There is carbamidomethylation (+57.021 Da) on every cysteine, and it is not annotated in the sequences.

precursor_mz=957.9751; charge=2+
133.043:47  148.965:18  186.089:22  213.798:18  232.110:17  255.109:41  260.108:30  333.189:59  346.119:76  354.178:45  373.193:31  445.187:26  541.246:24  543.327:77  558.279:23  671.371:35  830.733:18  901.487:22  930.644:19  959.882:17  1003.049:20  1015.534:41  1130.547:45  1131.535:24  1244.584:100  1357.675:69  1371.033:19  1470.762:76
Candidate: NACVLLNDNTEQPIGTR (confidence 0.99)
Chemical formula: C78H131N25O29S; Calculated mass: 1913.9265 Da; Intensity explained: 74%; Backbone bonds with an ion: 10 of 16; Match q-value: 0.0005; Precursor neutral mass: 1913.936 Da; Order not shown by the fragments: N1-A2, T10-Q12, P13-I14, G15-R17
Peak assignments:
133.043:47[immonium C(cam)]  148.965:18[unassigned]  186.089:22[b2]  213.798:18[unassigned]  232.110:17[int CV-CO]  255.109:41[unassigned]  260.108:30[int CV]  333.189:59[y3]  346.119:76[b3]  354.178:45[unassigned]  373.193:31[int CVL]  445.187:26[b4]  541.246:24[b5-NH3]  543.327:77[y5]  558.279:23[b5]  671.371:35[unassigned]  830.733:18[unassigned]  901.487:22[y8]  930.644:19[unassigned]  959.882:17[unassigned]  1003.049:20[unassigned]  1015.534:41[y9]  1130.547:45[y10]  1131.535:24[unassigned]  1244.584:100[y11]  1357.675:69[y12]  1371.033:19[unassigned]  1470.762:76[y13]

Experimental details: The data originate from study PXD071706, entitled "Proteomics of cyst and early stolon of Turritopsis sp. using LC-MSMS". The sample: organism: Turritopsis sp; material: cyst; treatment: mechanical injury. The proteins had been digested by trypsin. Note that the data were acquired on LTQ Orbitrap with HCD fragmentation.